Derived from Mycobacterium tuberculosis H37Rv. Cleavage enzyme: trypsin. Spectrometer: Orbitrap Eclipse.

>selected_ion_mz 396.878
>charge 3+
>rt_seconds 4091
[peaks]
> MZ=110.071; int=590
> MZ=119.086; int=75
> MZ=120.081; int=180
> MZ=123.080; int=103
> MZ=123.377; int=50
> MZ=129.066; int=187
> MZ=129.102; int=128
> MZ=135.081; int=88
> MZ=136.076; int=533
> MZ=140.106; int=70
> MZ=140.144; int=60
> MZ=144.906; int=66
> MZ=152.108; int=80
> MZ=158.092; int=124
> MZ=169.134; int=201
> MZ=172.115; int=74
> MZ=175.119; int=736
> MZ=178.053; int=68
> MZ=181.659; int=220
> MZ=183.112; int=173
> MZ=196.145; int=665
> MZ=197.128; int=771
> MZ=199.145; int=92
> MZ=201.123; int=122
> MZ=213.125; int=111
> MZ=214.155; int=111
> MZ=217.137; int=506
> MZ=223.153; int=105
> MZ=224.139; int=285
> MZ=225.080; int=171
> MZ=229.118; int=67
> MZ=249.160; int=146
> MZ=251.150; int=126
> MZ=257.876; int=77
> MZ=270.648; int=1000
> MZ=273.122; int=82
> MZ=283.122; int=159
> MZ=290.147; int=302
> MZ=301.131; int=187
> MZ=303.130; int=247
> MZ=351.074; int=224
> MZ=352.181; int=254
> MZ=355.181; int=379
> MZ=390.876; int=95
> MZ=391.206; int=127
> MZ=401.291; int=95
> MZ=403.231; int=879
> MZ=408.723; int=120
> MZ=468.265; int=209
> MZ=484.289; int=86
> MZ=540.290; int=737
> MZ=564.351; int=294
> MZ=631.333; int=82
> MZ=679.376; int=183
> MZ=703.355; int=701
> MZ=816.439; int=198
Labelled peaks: 110.071 [Imm-H] | 136.076 [Imm-Y] | 158.092 [y1-NH3] | 175.119 [y1] | 201.123 [int. LD-CO] | 214.155 [a2] | 224.139 [b2-H2O] | 229.118 [int. LD] | 251.150 [int. HL] | 270.648 [y4++] | 273.122 [y2-NH3] | 290.147 [y2] | 301.131 [int. YH] | 352.181 [y5++] | 355.181 [b3-H2O] | 390.876 [prec-H2O+++] | 391.206 [prec-NH3+++] | 403.231 [y3] | 408.723 [y6++] | 468.265 [b4-H2O] | 540.290 [y4] | 631.333 [b5-H2O] | 703.355 [y5] | 816.439 [y6]
Proposed peptides:
1. QIMLYHLDR: 0.99
PTMs: none
Elemental formula: C53H85N15O14S
Intensity explained: 58%
From protein: Protein translocase subunit SecA 2 (secA2, P9WGP3)
Taxon: Mycobacterium tuberculosis
Order taken from the database: Q1-M3